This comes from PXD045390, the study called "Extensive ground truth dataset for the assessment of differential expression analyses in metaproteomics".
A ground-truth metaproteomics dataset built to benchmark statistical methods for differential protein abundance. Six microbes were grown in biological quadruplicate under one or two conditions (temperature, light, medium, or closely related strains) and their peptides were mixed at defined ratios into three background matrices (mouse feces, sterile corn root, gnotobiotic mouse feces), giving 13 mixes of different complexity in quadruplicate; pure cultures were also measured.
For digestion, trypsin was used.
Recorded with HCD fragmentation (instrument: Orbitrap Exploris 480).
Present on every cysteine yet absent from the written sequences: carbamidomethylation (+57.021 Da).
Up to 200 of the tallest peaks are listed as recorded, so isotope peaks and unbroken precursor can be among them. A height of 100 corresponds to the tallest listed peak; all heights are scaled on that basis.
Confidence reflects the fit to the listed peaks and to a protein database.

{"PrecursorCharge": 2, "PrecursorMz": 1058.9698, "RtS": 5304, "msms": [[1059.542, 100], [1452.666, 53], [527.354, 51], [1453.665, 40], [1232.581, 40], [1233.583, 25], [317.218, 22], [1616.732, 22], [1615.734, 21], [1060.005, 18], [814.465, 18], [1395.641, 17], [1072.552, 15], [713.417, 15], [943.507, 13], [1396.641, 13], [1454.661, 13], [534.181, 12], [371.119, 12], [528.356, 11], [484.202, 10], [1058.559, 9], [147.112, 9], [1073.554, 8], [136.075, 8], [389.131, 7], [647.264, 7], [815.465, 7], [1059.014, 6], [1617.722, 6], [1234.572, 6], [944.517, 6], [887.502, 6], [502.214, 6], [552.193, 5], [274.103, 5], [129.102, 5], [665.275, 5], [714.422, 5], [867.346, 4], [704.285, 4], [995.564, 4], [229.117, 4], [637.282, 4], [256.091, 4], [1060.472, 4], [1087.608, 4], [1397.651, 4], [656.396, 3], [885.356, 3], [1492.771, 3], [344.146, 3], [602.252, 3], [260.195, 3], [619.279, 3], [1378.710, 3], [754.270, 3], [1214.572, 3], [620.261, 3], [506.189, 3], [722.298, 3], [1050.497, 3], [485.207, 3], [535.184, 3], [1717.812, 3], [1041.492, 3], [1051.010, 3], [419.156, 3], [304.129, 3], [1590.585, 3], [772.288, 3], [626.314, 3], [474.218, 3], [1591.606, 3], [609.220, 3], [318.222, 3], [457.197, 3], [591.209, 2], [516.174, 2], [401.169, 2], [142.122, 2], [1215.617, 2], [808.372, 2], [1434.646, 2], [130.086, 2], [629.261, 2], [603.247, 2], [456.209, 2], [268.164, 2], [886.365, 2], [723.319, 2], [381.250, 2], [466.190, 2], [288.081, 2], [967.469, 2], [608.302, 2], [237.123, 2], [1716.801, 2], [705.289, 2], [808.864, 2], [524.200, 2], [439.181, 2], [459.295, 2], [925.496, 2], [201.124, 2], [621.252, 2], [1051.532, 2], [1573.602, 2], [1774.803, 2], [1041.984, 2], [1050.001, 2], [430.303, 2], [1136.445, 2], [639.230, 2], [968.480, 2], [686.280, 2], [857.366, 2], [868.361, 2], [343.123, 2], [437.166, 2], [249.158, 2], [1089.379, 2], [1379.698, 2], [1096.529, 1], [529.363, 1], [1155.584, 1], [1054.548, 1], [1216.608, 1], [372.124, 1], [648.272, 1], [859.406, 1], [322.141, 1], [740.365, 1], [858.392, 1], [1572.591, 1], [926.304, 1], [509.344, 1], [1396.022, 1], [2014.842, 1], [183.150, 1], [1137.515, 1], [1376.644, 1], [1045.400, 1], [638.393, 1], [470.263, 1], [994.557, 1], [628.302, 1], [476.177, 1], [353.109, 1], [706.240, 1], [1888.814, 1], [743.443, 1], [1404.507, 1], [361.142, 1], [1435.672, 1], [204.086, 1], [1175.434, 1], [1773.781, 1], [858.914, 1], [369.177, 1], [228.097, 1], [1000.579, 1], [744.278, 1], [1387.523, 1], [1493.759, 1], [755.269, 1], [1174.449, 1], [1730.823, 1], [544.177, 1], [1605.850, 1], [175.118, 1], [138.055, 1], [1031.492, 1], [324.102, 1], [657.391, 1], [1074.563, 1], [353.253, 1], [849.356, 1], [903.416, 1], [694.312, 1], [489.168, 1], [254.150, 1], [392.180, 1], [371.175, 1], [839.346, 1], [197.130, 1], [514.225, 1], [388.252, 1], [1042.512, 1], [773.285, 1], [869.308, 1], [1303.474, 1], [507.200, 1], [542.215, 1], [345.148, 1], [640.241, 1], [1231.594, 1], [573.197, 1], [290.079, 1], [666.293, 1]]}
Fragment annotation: 147.112 [y1+ +K], 260.195 [y2+ +L], 317.218 [y3+ +G], 430.303 [y4+ +I], 527.354 [y5+ +P], 656.396 [y6+ +E], 713.417 [y7+ +G], 814.465 [y8+ +T], 943.507 [y9+ +E], 1072.552 [y10+ +E], 1232.581 [y11+ +C], 1395.641 [y12+ +Y], 1452.666 [y13+ +G], 1615.734 [y14+ +Y], 808.372 [y14++], 1773.781 [y16+ +GT], 1888.814 [y17+ +D], 229.117 [b2+ +ID], 344.146 [b3+ +D], 401.169 [b4+ +G], 502.214 [b5+ +T], 665.275 [b6+ +Y], 722.298 [b7+ +G], 885.356 [b8+ +Y], 1045.400 [b9+ +C], 1303.474 [b11+ +EE], 1590.585 [b14+ +TGE], 129.102 [y1-H2O+], 130.086 [y1-NH3+], 925.496 [y9-H2O+], 1054.548 [y10-H2O+], 1214.572 [y11-H2O+], 1434.646 [y13-H2O+], 484.202 [b5-H2O+], 647.264 [b6-H2O+], 704.285 [b7-H2O+], 867.346 [b8-H2O+], 201.124 [a2+], 474.218 [a5+], 637.282 [a6+], 857.366 [a8+], 256.091 [internal DGT-H2O], 268.164 [internal PIG], 274.103 [internal DGT], 288.081 [internal DDG], 290.079 [internal CE], 304.129 [internal GTY-H2O], 322.141 [internal GTY], 324.102 [internal YC], 381.250 [internal PIGL], 389.131 [internal DDGT], 437.166 [internal DGTY], 136.075 [imm Y], 318.222 [y3+ M+1], 345.148 [b3+ M+1], 485.207 [b5-H2O+ M+1], 528.356 [y5+ M+1], 529.363 [y5+ M+2], 648.272 [b6-H2O+ M+1], 705.289 [b7-H2O+ M+1], 714.422 [y7+ M+1], 815.465 [y8+ M+1], 886.365 [b8+ M+1], 944.517 [y9+ M+1], 1073.554 [y10+ M+1], 1074.563 [y10+ M+2], 1233.583 [y11+ M+1], 1396.641 [y12+ M+1], 1397.651 [y12+ M+2], 1453.665 [y13+ M+1], 1454.661 [y13+ M+2], 1616.732 [y14+ M+1], 1617.722 [y14+ M+2]
Proposed peptide: IDDGTYGYCEETGEPIGLK [99%]
Modifications: only the fixed ones; Formula: C91H137N21O35S; Theoretical neutral mass: 2115.9307 Da; Error: -2.7 ppm; Bonds covered: 17 of 18; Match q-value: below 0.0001; Measured neutral mass: 2115.925 Da